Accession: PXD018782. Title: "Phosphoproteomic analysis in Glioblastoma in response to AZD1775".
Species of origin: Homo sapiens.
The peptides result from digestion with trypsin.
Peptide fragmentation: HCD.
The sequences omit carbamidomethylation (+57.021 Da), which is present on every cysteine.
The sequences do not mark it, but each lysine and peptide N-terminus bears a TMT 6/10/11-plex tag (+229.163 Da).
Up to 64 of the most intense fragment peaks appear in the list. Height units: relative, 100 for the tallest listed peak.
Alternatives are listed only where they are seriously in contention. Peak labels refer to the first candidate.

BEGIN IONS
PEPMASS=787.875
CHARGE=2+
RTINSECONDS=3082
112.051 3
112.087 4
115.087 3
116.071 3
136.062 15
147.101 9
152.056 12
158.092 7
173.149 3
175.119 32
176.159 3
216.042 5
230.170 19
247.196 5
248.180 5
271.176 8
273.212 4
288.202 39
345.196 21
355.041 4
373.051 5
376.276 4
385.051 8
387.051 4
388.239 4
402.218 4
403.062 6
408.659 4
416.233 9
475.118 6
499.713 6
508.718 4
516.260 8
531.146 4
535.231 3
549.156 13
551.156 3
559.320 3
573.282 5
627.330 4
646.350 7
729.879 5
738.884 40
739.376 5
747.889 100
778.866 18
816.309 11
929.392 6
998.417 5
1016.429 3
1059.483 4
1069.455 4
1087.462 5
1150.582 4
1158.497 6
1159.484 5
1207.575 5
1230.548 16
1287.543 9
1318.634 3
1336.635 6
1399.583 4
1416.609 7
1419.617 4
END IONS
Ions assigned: y1 +R 175.12, y2 +L 288.20, y5 +AAE 559.32, y6 +S 646.35, y9 +GY(ph)I 1059.48, y11 +GN 1230.55, b1 +D 345.20, b2 +G 402.22, b3 +N 516.26, b4 +G 573.28, b5 +Y(ph) 816.31, b6 +I 929.39, b7 +S 1016.43, b8 +A 1087.46, b9 +A 1158.50, b10 +E 1287.54, y1-NH3 158.09, y2-NH3 271.18, b7-H2O 998.42, b8-H2O 1069.46, prec-H3PO4 2+ 738.88, prec-H2O 2+ 778.87, imm(R-NH3) 112.09, imm(Y(ph)) 216.04, whole tag 230.17
Call: DGNGY(ph)ISAAELR, probability 0.99
Modified residues: phosphorylation on Y5
Molecular formula: C61[13C]4H105N17[15N]O25P
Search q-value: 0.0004